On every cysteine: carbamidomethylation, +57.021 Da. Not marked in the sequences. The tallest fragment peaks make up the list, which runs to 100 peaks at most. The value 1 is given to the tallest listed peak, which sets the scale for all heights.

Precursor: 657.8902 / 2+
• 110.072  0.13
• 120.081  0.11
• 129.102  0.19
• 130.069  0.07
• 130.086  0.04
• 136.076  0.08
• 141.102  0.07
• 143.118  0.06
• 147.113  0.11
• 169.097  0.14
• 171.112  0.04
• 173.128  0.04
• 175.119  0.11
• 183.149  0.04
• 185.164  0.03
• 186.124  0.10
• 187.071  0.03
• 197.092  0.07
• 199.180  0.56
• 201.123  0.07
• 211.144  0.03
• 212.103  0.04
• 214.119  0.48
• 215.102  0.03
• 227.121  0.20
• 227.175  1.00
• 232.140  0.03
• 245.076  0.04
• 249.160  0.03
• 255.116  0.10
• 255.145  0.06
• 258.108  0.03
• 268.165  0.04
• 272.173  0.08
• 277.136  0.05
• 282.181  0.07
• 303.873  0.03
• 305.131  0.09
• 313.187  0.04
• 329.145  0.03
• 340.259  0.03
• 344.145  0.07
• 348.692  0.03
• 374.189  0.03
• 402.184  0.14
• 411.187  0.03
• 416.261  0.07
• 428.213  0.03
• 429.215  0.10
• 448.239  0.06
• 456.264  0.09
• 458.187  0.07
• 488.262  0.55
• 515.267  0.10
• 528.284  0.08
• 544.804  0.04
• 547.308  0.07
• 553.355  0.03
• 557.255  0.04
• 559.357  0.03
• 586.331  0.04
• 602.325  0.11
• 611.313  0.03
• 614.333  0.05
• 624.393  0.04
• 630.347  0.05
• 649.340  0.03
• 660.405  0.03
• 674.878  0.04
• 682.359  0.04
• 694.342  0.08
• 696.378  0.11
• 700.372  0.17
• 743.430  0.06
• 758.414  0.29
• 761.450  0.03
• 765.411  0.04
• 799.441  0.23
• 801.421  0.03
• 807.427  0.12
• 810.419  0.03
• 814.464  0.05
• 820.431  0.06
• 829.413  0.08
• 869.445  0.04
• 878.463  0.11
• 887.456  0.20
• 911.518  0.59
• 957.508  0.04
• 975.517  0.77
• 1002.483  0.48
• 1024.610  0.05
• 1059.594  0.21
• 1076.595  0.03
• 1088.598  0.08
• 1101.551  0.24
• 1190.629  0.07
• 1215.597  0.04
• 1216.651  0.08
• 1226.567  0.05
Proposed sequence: ILIPALM[Oxidation]VTAEK, firm
Mods: oxidation on M7
Formula: C60H107N13O17S
Explained intensity: 44%
Bond coverage: 8 of 11
Taxon: Homo sapiens
Neutral mass: 1313.766 Da
Residues whose order the peaks leave open: T9-E11
What each peak is: 129.10 = y1-18 | 130.09 = y1-17 | 147.11 = y1 | 199.18 = a2 | 227.18 = b2 | 282.18 = internal IPA | 340.26 = b3 | 429.22 = internal PALM[Oxidation] | 448.24 = y4 | 456.26 = y9-64^2+ | 488.26 = y9^2+ | 528.28 = internal PALM[Oxidation]V | 544.80 = y10^2+ | 547.31 = y5 | 630.35 = y6-64 | 694.34 = y6 | 743.43 = y7-64 | 807.43 = y7 | 814.46 = y8-64 | 878.46 = y8 | 911.52 = y9-64 | 957.51 = y9-18 | 975.52 = y9 | 1088.60 = y10
Likely interfering peptide: VNVDEVGGEALGR (2+), giving 175.12 = y1 | 214.12 = b2 | 232.14 = y2 | 313.19 = b3 | 416.26 = y4 | 428.21 = b4 | 557.26 = b5 | 602.33 = y6 | 758.41 = y8 | 887.46 = y9 | 1002.48 = y10 | 1101.55 = y11 | 1215.60 = y12

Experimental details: Species of origin: Homo sapiens. Recorded for this sample: material: right atrium biopsy; clinical group: mitral valve regurgitation; fraction: 6. The proteins were cleaved with trypsin. Note that the data were acquired on Q Exactive with HCD fragmentation.